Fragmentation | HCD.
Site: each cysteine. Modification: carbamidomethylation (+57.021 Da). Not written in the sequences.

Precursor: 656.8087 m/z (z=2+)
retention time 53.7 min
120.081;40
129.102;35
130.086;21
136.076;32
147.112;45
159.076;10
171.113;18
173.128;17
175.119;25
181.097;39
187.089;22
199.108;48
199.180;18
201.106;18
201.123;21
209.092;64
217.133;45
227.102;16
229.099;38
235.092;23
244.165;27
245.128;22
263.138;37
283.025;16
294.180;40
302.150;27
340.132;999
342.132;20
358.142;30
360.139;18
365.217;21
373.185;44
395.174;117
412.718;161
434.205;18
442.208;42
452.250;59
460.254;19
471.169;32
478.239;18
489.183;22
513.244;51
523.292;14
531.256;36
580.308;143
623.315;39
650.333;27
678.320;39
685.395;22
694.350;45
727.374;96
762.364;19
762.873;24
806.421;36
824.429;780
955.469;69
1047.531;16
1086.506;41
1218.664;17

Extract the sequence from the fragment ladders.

Precursor (2+) at m/z 656.8087: neutral mass 1311.603 Da.

y ions: C-terminus first, starting mass water plus a proton (19.018):
y1 147.112: +128.094 = K
y2 294.180: +147.068 = F
y3 365.217: +71.037 = A
y4 452.250: +87.033 = S
y5 523.292: +71.042 = A
y6 580.308: +57.016 = G
y7 727.374: +147.066 = F
y8 824.429: +97.055 = P
y9 955.469: +131.040 = M
y10 1086.506: +131.037 = M
From: last y ion; to: whole peptide (MH+); difference: 226.10 = perhaps E + P (order unknown)

b series from the N-terminal end, starting value H+ (1.007):
b2 227.102: +226.095 = perhaps E + P (order unknown)
b3 358.142: +131.040 = M
b4 489.183: +131.041 = M

Putting the steps together: [226.095 Da]MMPFGASAFK. This is not a full sequence.

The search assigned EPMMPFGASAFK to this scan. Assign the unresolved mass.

226.095 Da is EP, whose residues add up to 226.095.
The whole peptide comes to 1311.599 Da, against 1311.603 measured.

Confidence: 0.99
Peak labels:
- F immonium, 120.081
- y1-H2O, 129.102
- y1-NH3, 130.086
- y1, 147.112
- internal AS, 159.076
- a2, 199.108
- internal PM-CO, 201.106
- b2-H2O, 209.092
- internal PF-CO, 217.133
- b2, 227.102
- internal PM, 229.099
- internal PF, 245.128
- y2, 294.180
- internal PFG, 302.150
- b3-H2O, 340.132
- b3, 358.142
- internal PMM, 360.139
- y3, 365.217
- internal PFGA, 373.185
- y8 2+, 412.718
- y4, 452.250
- b4-H2O, 471.169
- y9 2+, 478.239
- b4, 489.183
- y5, 523.292
- internal PFGASA, 531.256
- y6, 580.308
- y7, 727.374
- y8-H2O, 806.421
- y8, 824.429
- y9, 955.469
- y10, 1086.506